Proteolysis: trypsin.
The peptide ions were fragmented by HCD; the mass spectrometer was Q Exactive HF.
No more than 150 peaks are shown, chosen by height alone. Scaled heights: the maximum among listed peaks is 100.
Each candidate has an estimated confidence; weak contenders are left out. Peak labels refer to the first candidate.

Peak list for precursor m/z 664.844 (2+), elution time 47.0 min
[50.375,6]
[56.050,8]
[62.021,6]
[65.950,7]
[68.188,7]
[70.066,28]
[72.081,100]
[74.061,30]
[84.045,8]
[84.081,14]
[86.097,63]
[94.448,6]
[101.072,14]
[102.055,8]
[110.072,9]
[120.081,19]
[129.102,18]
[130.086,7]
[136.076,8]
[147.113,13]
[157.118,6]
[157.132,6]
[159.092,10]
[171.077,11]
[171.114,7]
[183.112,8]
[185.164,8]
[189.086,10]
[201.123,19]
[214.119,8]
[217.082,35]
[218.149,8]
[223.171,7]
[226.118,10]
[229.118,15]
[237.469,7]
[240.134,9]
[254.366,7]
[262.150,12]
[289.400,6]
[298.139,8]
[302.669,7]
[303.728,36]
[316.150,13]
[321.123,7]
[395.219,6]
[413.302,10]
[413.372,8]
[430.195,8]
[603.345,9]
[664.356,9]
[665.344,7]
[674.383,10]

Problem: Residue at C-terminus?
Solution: That is arginine (R).

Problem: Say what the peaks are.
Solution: 262.150 (y2 +SR), 603.345 (y5 +VIE), 674.383 (y6 +A), 217.082 (b2 +TD), 316.150 (b3 +V), 430.195 (b4 +N), 298.139 (b3-H2O), 74.061 (a1), 189.086 (a2), 171.114 (int. AV), 214.119 (int. VN), 226.118 (int. PQ), 70.066 (P immonium), 72.081 (V immonium), 84.045 (E-H2O immonium), 86.097 (L/I immonium), 101.072 (Q immonium), 102.055 (E immonium)

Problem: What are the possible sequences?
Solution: TDVNPQAVIESR - secure